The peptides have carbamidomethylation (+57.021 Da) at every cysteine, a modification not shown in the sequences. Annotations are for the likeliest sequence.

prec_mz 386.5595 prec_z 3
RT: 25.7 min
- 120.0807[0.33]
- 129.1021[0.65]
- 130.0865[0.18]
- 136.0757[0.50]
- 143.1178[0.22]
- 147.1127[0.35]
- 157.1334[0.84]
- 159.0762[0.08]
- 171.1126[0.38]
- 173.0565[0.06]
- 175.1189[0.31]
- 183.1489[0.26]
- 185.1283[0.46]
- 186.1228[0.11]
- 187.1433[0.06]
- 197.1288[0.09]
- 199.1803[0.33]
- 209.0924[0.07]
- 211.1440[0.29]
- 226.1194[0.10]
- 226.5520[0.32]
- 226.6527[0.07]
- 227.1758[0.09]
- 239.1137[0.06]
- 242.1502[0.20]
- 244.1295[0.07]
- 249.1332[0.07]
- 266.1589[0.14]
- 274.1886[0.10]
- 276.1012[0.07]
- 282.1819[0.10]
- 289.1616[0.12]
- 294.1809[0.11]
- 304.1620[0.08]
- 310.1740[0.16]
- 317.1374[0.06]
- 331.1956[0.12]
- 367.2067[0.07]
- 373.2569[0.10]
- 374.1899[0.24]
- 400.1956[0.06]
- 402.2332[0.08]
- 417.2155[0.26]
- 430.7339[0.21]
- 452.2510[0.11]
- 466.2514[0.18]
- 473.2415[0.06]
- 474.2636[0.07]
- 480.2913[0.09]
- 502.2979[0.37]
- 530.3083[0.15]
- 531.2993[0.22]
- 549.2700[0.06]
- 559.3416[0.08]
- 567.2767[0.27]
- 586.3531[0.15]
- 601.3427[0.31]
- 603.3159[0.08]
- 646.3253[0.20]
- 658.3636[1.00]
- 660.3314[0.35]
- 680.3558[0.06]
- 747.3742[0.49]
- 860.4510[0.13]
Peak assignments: 175.12 -> y(1) +R; 289.16 -> y(2) +N; 531.30 -> y(4) +NK; 646.33 -> y(5) +D; 747.37 -> y(6) +T; 374.19 -> y(6)^2; 860.45 -> y(7) +L; 430.73 -> y(7)^2; 466.25 -> y(8)^2 +A; 227.18 -> b(2) +IL; 199.18 -> a(2)
Suggested sequence: ILALTDNKNR
Estimated probability: 0.99
Also possible: none
PTMs: none
Bonds covered: 7 of 9
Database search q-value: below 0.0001
Protein's organism: Fervidobacterium pennivorans
Neutral mass: 1156.657 Da

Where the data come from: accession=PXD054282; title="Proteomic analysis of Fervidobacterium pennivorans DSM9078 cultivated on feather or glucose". Sample origin: Fervidobacterium pennivorans DSM 9078. Experimental condition: strain: DSM 9078; genome: CP003260. The digest was prepared with trypsin. Instrument used: Orbitrap Exploris 480.